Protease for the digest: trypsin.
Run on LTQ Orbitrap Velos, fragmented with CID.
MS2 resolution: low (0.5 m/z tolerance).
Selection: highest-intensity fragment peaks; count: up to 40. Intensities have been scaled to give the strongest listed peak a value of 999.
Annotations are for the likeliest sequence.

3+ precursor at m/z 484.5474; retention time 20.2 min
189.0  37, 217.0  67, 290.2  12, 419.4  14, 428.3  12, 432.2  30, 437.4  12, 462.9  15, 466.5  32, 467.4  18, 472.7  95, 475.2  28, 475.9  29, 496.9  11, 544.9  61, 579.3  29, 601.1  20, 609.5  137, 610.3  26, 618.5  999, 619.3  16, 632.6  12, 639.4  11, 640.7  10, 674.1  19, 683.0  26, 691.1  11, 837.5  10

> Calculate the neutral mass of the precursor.
1450.620 Da. Working: subtract the proton mass 1.00728 from the m/z, then multiply by 3.

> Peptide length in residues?
Residues: 13.

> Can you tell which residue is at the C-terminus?
It is arginine (R).

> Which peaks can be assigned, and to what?
189.0 is a2, 217.0 is b2, 432.2 is y3, 544.9 is y10^2, 579.3 is y4, 609.5 is y11-H2O^2, 618.5 is y11^2, 683.0 is y12^2

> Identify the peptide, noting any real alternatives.
SEFNHGGGSFQER (0.99)

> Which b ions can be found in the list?
b2.

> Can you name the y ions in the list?
y3, y4, y10, y11 and y12.